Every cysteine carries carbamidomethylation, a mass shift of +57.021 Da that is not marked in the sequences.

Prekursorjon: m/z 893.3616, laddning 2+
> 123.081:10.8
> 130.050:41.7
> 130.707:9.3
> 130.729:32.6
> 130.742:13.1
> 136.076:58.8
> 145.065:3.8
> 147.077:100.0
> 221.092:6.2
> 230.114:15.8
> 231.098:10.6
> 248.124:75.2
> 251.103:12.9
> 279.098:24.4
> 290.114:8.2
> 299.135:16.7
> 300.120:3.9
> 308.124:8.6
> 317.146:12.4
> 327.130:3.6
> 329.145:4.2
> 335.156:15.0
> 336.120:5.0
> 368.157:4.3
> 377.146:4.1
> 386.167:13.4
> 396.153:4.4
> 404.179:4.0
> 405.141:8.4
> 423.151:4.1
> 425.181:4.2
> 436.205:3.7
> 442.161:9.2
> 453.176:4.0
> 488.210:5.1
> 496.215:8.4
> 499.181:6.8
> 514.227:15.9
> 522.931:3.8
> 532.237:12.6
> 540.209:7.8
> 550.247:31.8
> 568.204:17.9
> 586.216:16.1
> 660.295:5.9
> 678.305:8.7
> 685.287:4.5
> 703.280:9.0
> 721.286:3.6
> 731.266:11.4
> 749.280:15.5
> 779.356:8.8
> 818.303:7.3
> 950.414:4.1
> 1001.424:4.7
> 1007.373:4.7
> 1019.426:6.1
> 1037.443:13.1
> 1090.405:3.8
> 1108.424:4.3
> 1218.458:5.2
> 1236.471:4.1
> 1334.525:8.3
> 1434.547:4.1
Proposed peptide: YDYGSYSGNTQGGTSTQ (confident)
Mods: none | Elemental formula: C74H104N20O32 | Error: -2.2 ppm | Backbone bonds with an ion: 13 of 16 | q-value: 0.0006 | Source protein: Heterogeneous nuclear ribonucleoprotein U-like protein 1 (HNRNPUL1, Q9BUJ2) | Organism: Homo sapiens | Observed mass: 1784.709 Da | Residues the ladder does not order: Y1-D2, G8-N9
Peak identities:
> 123.081:10.8 "unknown"
> 130.050:41.7 "y1-NH3"
> 130.707:9.3 "unknown"
> 130.729:32.6 "unknown"
> 130.742:13.1 "unknown"
> 136.076:58.8 "immonium Y"
> 145.065:3.8 "unknown"
> 147.077:100.0 "y1"
> 221.092:6.2 "int. YG"
> 230.114:15.8 "y2-H2O"
> 231.098:10.6 "y2-NH3"
> 248.124:75.2 "y2"
> 251.103:12.9 "a2"
> 279.098:24.4 "b2"
> 290.114:8.2 "int. YGS-H2O"
> 299.135:16.7 "unknown"
> 300.120:3.9 "unknown"
> 308.124:8.6 "int. YGS"
> 317.146:12.4 "y3-H2O"
> 327.130:3.6 "unknown"
> 329.145:4.2 "unknown"
> 335.156:15.0 "y3"
> 336.120:5.0 "int. DYG"
> 368.157:4.3 "unknown"
> 377.146:4.1 "unknown"
> 386.167:13.4 "unknown"
> 396.153:4.4 "unknown"
> 404.179:4.0 "unknown"
> 405.141:8.4 "unknown"
> 423.151:4.1 "int. DYGS"
> 425.181:4.2 "unknown"
> 436.205:3.7 "y4"
> 442.161:9.2 "b3"
> 453.176:4.0 "unknown"
> 488.210:5.1 "unknown"
> 496.215:8.4 "unknown"
> 499.181:6.8 "b4"
> 514.227:15.9 "unknown"
> 522.931:3.8 "unknown"
> 532.237:12.6 "y6-H2O"
> 540.209:7.8 "unknown"
> 550.247:31.8 "y6"
> 568.204:17.9 "b5-H2O"
> 586.216:16.1 "b5"
> 660.295:5.9 "y7-H2O"
> 678.305:8.7 "y7"
> 685.287:4.5 "unknown"
> 703.280:9.0 "unknown"
> 721.286:3.6 "a6"
> 731.266:11.4 "b6-H2O"
> 749.280:15.5 "b6"
> 779.356:8.8 "y8"
> 818.303:7.3 "b7-H2O"
> 950.414:4.1 "y10"
> 1001.424:4.7 "unknown"
> 1007.373:4.7 "b9"
> 1019.426:6.1 "y11-H2O"
> 1037.443:13.1 "y11"
> 1090.405:3.8 "b10-H2O"
> 1108.424:4.3 "b10"
> 1218.458:5.2 "b11-H2O"
> 1236.471:4.1 "b11"
> 1334.525:8.3 "unknown"
> 1434.547:4.1 "b14-NH3"

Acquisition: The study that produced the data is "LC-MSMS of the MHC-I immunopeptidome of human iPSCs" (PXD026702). Species sampled: Homo sapiens. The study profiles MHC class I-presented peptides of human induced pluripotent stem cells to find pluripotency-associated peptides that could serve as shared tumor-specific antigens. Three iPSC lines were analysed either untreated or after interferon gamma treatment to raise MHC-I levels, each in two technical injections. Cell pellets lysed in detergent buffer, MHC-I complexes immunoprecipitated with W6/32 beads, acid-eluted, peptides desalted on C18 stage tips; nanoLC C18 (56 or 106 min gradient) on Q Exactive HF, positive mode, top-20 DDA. Conditions of this sample: strain: Fibro-iPSC; material: cells; treatment: untreated; extract: MHC class I immunoprecipitation (W6/32). The workflow contained no protease digestion step. Measured on Q Exactive HF.